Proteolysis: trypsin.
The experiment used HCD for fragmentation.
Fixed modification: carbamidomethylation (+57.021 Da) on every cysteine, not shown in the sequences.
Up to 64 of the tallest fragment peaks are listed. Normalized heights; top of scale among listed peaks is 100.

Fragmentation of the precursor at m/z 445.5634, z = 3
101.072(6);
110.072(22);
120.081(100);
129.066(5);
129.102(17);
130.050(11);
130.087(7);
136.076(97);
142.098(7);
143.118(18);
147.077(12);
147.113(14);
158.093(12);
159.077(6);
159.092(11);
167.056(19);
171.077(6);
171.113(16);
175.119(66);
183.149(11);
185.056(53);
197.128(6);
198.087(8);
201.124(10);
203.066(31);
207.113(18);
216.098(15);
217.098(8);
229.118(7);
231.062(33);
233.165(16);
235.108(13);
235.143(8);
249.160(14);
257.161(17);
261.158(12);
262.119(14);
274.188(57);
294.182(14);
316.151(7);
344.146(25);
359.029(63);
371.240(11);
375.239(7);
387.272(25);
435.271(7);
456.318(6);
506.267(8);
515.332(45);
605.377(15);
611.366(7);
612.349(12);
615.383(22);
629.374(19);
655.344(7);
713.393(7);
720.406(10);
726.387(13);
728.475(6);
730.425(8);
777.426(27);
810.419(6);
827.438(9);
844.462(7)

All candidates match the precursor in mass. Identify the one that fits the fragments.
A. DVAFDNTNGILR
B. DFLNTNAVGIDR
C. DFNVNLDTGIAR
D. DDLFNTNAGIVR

Answer: D, DDLFNTNAGIVR. For the b and y ions, the match counts are 1 for A, 1 for B, 1 for C and 9 for D.

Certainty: 99%
Matched peaks: 120.081 is immonium F; 175.119 is y1; 274.188 is y2; 515.332 is y5; 231.062 is b2; 203.066 is a2; 387.272 is y3; 344.146 is b3; 629.374 is y6; 143.118 is internal GI-CO; 257.161 is y2-NH3; 233.165 is internal LF-CO; 171.113 is internal GI; 216.098 is internal NT; 262.119 is internal FN; 612.349 is y6-NH3; 158.093 is y1-NH3; 261.158 is internal LF; 201.124 is internal DL-CO; 827.438 is y8-NH3; 198.087 is internal NT-H2O; 730.425 is y7; 844.462 is y8; 316.151 is a3; 229.118 is internal DL; 713.393 is y7-NH3; 101.072 is internal AG-CO; 129.066 is internal AG